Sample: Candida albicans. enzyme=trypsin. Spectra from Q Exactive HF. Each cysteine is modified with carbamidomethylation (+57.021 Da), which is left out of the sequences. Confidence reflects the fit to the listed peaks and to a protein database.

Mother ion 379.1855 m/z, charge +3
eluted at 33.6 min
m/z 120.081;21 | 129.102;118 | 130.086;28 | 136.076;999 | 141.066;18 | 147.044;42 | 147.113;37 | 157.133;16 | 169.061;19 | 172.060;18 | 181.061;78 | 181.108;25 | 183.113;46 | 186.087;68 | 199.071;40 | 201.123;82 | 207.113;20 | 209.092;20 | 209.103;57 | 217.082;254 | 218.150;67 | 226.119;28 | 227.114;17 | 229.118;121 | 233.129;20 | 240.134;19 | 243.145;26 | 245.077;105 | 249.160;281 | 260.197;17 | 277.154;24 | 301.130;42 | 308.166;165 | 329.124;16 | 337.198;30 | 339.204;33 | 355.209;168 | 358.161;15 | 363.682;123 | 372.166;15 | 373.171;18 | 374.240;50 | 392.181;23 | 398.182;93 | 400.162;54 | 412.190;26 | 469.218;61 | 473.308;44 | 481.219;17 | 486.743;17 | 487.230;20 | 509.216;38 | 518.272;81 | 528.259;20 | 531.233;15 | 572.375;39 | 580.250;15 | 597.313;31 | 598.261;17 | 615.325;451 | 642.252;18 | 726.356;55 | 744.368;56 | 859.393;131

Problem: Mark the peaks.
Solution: 147.113 [y1 +K], 218.150 [y2 +A], 355.209 [y3 +H], 518.272 [y4 +Y], 615.325 [y5 +P], 308.166 [y5^2], 744.368 [y6 +E], 859.393 [y7 +D], 486.743 [y8^2 +L], 277.154 [b2 +YL], 392.181 [b3 +D], 129.102 [y1-18], 130.086 [y1-17], 201.123 [y2-17], 337.198 [y3-18], 726.356 [y6-18], 363.682 [y6-18^2], 249.160 [a2], 181.108 [internal-HA-28], 209.103 [internal-HA], 217.082 [internal-DE-28], 229.118 [internal-LD], 245.077 [internal-DE], 301.130 [internal-YH], 358.161 [internal-LDE], 372.166 [internal-YHA], 398.182 [internal-PYH], 469.218 [internal-PYHA], 136.076 [immonium Y]

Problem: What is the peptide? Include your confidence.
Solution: YLDEPYHAK 99%

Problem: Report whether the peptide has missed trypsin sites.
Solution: None.

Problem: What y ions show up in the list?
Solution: y1, y2, y3, y4, y5, y6, y7 and y8.